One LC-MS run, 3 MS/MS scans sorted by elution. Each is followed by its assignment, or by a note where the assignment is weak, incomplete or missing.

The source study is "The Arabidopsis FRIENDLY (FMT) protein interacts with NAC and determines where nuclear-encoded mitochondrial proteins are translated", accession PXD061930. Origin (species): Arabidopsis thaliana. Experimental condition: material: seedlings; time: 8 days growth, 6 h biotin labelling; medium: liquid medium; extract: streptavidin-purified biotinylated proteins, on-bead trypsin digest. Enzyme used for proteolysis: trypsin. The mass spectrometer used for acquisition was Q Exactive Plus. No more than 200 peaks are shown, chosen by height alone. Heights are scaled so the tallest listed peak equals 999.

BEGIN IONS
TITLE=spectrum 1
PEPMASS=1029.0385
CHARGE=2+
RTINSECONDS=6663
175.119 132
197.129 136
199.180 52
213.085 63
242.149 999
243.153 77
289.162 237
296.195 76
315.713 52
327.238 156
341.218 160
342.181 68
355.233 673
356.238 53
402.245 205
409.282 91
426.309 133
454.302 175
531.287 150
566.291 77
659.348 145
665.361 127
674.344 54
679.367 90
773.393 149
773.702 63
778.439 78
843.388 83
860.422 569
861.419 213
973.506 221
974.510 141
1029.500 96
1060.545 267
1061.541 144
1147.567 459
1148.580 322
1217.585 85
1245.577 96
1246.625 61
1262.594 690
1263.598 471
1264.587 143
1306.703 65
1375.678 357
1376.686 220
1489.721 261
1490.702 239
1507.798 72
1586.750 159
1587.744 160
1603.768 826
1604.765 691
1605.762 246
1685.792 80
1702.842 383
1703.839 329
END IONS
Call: GALLVNNLDSSISNQELNR - very high, 99%
Modified residues: none
Elemental formula: C85H145N27O32
Share of listed intensity explained: 84%
Cleavages seen: 16 of 18
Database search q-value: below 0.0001
Observed mass: 2056.062 Da
Stretches of unproven order: G1-L3
Peak annotations: 175.119 y1 +R; 289.162 y2 +N; 402.245 y3 +L; 531.287 y4 +E; 659.348 y5 +Q; 773.393 y6 +N; 860.422 y7 +S; 973.506 y8 +I; 1060.545 y9 +S; 1147.567 y10 +S; 1262.594 y11 +D; 1375.678 y12 +L; 1489.721 y13 +N; 1603.768 y14 +N; 1702.842 y15 +V; 242.149 b3 +GAL; 355.233 b4 +L; 454.302 b5 +V; 843.388 y7-NH3; 1245.577 y11-NH3; 1586.750 y14-NH3; 1685.792 y15-NH3; 665.361 b7-NH3; 778.439 b8-NH3; 327.238 a4; 426.309 a5; 243.153 b3 isotope; 356.238 b4 isotope; 861.419 y7 isotope; 974.510 y8 isotope; 1061.541 y9 isotope; 1263.598 y11 isotope; 1376.686 y12 isotope; 1587.744 y14-NH3 isotope; 1604.765 y14 isotope; 1605.762 y14 2nd isotope; 1703.839 y15 isotope

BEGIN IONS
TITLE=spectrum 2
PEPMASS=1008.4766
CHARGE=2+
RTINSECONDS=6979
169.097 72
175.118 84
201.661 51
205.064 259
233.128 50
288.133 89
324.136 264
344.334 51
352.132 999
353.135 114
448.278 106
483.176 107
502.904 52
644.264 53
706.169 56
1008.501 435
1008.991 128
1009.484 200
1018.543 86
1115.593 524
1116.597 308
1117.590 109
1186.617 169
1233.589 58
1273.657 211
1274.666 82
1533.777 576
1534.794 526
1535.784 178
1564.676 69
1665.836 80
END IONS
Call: M[+15.9949]GFMPYSAPAEEGAISTLK - high, 90%
Modified residues: oxidation on M1
Elemental formula: C89H138N20O29S2
Share of listed intensity explained: 75%
Cleavages seen: 8 of 18
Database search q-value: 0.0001
Observed mass: 2014.939 Da
Stretches of unproven order: M1-G2, P5-Y6, A10-I15, S16-K19
Peak annotations: 448.278 y4; 1018.543 y10; 1115.593 y11 +P; 1186.617 y12 +A; 1273.657 y13 +S; 1533.777 y15 +PY; 205.064 b2 +M[+15.9949]G; 352.132 b3 +F; 483.176 b4 +M; 288.133 b3-CH4SO; 324.136 a3; 169.097 int. AP; 353.135 b3 isotope; 1116.597 y11 isotope; 1117.590 y11 2nd isotope; 1274.666 y13 isotope; 1534.794 y15 isotope

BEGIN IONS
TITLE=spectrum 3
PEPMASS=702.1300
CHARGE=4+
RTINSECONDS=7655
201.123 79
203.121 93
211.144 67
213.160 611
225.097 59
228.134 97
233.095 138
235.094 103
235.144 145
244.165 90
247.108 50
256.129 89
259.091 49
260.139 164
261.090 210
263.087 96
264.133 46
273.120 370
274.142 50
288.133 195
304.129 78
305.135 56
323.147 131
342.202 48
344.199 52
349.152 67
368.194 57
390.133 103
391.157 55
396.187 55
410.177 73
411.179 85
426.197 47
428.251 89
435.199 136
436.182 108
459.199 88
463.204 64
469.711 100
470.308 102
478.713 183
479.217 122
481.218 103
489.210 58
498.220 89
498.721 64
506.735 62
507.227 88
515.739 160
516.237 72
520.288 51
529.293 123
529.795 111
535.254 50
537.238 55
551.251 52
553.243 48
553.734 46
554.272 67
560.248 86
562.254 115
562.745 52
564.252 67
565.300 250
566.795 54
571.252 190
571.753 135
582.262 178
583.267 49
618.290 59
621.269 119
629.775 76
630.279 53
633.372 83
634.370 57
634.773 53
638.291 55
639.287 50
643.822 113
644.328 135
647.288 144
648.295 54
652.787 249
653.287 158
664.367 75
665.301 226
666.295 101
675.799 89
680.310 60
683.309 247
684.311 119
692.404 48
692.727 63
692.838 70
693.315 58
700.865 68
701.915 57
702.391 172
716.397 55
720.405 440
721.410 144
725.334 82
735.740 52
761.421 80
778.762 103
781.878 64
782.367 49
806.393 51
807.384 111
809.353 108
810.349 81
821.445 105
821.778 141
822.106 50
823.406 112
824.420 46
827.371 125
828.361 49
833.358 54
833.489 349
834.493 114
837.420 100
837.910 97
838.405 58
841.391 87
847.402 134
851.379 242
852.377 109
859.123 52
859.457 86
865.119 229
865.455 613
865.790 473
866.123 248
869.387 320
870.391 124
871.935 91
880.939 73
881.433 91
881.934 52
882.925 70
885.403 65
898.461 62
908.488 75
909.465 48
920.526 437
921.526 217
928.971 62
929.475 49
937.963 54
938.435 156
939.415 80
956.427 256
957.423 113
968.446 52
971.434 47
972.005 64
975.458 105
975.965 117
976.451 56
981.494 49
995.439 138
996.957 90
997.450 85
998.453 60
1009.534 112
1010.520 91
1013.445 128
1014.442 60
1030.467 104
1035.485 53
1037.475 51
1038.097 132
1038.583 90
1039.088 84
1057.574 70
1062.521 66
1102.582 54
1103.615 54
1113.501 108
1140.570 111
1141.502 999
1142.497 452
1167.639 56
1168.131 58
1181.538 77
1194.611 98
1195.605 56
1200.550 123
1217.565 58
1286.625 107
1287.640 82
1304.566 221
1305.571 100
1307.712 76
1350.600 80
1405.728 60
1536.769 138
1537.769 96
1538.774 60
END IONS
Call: LVMEEEPLRPLVIGGDHSISYPVVR - moderate, 65%; alternatively LVMEEEPLRPLVLGGDHSISYPVVR - very low, 30%
Observed mass: 2804.491 Da
Peak annotations (best match): 470.308 y4; 633.372 y5 +Y; 720.405 y6 +S; 833.489 y7 +I; 920.526 y8 +S; 1057.574 y9 +H; 529.293 y9++; 1286.625 y12 +GGD; 643.822 y12++; 1038.097 y19++; 692.404 y19+++; 821.445 y22+++ +EEE; 865.119 y23+++ +M; 213.160 b2 +LV; 344.199 b3 +M; 1194.611 b10; 1307.712 b11 +L; 520.288 y9-H2O++; 228.134 int. IGG; 390.133 int. MEE; 529.795 y9++ isotope; 634.370 y5 isotope; 644.328 y12++ isotope; 721.410 y6 isotope; 821.778 y22+++ isotope; 822.106 y22+++ 2nd isotope; 834.493 y7 isotope; 865.455 y23+++ isotope; 865.790 y23+++ 2nd isotope; 866.123 y23+++ 3rd isotope; 921.526 y8 isotope; 1195.605 b10 isotope
Another precursor seems to contribute: M[+15.9949]MLTFSVFPSPK (2+, m/z 700.85): 244.165 y2; 428.251 y4; 761.421 y7; 908.488 y8; 1009.534 y9